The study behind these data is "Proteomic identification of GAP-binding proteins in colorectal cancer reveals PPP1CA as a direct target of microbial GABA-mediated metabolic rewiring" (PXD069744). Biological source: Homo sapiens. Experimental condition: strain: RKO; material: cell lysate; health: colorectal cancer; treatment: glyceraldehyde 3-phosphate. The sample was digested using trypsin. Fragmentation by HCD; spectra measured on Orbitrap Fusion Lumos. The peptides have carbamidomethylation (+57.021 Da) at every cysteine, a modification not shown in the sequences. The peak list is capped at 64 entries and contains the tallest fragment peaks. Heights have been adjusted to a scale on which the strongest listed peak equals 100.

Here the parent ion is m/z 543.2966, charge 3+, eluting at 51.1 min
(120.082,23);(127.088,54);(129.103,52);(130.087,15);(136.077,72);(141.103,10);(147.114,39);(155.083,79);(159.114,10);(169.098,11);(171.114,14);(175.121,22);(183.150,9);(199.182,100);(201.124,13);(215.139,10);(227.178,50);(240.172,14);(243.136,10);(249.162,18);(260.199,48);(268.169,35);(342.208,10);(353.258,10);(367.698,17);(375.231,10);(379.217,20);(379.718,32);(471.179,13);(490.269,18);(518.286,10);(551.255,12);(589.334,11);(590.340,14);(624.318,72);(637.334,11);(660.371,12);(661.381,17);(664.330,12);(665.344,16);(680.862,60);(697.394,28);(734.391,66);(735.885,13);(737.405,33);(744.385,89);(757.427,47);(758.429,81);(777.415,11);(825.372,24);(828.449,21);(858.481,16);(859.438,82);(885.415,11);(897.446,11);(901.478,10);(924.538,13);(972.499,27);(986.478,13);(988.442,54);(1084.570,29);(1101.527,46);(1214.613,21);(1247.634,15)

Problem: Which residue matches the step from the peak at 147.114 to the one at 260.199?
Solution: Difference 113.085, in line with leucine or isoleucine (L/I) (residue mass 113.084).

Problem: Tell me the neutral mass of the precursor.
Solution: Result 1626.868 Da; calc: (m/z − 1.00728) × 3.

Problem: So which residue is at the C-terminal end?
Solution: Residue: lysine (K).

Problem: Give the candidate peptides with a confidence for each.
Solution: GPLLYCARPPQDLK
Probability correct: 0.99

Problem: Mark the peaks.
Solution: 147.114 (y(1)), 260.199 (y(2)), 375.231 (y(3)), 697.394 (y(6)), 924.538 (y(8)), 1084.570 (y(9)), 1247.634 (y(10)), 624.318 (y(10)++), 680.862 (y(11)++), 737.405 (y(12)++), 155.083 (b(2)), 268.169 (b(3)), 129.103 (y(1)-H2O), 130.087 (y(1)-NH3), 777.415 (y(13)-NH3++), 127.088 (a(2)), 240.172 (a(3)), 136.077 (immonium Y)
Probable co-eluting peptide: LITPAVVSER (2+), giving 175.121 (y(1)), 227.178 (b(2)), 490.269 (y(4)), 589.334 (y(5)), 660.371 (y(6)), 757.427 (y(7)), 858.481 (y(8))